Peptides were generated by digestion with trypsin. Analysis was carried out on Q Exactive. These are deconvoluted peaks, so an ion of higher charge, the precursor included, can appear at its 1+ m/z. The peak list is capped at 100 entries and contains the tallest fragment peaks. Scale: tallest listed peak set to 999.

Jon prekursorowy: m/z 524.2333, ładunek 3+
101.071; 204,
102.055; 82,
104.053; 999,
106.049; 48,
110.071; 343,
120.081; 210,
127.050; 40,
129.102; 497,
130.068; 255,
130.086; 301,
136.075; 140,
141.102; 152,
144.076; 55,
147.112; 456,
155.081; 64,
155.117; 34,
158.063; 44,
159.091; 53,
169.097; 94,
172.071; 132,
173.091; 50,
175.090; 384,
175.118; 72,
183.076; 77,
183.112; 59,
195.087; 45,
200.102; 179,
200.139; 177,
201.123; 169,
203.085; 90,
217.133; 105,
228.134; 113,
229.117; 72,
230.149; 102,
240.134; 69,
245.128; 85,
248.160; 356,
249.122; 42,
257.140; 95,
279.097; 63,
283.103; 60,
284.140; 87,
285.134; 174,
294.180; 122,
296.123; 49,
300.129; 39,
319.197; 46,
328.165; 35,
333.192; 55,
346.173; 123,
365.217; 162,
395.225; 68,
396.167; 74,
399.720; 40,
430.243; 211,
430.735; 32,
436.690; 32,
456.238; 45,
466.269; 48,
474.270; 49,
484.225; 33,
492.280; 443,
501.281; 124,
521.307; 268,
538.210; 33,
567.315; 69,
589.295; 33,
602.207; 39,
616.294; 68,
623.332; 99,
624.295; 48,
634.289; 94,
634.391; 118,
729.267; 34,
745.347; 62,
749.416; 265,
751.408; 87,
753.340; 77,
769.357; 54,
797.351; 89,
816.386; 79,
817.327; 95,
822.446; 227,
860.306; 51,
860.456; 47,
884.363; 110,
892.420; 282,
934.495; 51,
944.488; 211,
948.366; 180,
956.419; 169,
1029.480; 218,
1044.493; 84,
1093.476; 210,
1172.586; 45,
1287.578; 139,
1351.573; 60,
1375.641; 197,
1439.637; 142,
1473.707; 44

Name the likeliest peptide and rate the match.
- MAQFHGM(+15.99)EMPFTK - 90%
- MAQFHGMEM(+15.99)PFTK - 5%

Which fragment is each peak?
147.112  y1
248.160  y2
395.225  y3
492.280  y4
956.419  y8
1093.476  y9
1439.637  y12
203.085  b2
948.366  b8
129.102  y1-H2O
130.086  y1-NH3
230.149  y2-H2O
474.270  y4-H2O
892.420  y8-CH4SO
1029.480  y9-CH4SO
1351.573  y11-NH3
1375.641  y12-CH4SO
175.090  a2
328.165  int PFT-H2O
346.173  int PFT
101.071  imm(Q)
102.055  imm(E)
104.053  imm(M)
110.071  imm(H)
120.081  imm(F)

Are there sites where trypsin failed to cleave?
Zero missed sites.

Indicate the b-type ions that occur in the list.
b2 and b8.

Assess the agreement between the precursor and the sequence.
The m/z calculates to 524.2332, so the error is +0.2 ppm.

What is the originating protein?
Choline/ethanolamine kinase (CHKB, Q9Y259), residues 171 to 183.